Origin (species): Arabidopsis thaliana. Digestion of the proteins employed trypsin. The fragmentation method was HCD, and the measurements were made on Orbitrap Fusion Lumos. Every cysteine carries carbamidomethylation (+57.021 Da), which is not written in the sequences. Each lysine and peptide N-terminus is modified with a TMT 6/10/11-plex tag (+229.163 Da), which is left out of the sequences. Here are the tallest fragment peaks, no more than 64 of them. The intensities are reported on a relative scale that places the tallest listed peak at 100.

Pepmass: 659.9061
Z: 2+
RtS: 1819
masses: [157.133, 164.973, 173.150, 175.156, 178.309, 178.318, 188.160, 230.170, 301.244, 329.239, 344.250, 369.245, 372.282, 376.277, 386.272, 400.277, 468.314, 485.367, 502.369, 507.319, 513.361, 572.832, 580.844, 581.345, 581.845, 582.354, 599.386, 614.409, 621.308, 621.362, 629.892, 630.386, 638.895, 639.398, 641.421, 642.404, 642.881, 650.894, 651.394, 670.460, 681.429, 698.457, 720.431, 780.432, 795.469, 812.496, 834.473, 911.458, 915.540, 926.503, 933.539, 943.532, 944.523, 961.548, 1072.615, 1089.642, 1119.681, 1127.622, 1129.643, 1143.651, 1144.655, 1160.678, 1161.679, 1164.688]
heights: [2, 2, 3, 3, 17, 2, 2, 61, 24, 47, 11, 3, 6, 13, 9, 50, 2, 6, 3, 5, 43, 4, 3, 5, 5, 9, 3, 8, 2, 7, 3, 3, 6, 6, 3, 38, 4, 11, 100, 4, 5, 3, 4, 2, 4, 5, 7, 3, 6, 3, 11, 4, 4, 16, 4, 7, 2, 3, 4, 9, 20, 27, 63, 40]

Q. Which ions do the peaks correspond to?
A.
* 376.277 = y1
* 507.319 = y2
* 621.362 = y3
* 720.431 = y4
* 834.473 = y5
* 933.539 = y6
* 386.272 = b1
* 599.386 = b3
* 698.457 = b4
* 812.496 = b5
* 943.532 = b6
* 468.314 = b2-NH3
* 582.354 = b3-NH3
* 681.429 = b4-NH3
* 795.469 = b5-NH3
* 926.503 = b6-NH3
* 670.460 = a4
* 915.540 = a6
* 651.394 = precursor-NH3++
* 230.170 = whole tag

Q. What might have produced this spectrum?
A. RVNVNMK, probability 99%

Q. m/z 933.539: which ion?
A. What appears at m/z 933.539 is y6, namely the last 6 residues (VNVNMK), charge 1+.

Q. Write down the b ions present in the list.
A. b1, b3, b4, b5 and b6.

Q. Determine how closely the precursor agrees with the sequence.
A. The theoretical value, m/z 659.9051, yields a relative error of +1.5 ppm.

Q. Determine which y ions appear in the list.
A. y1, y2, y3, y4, y5 and y6.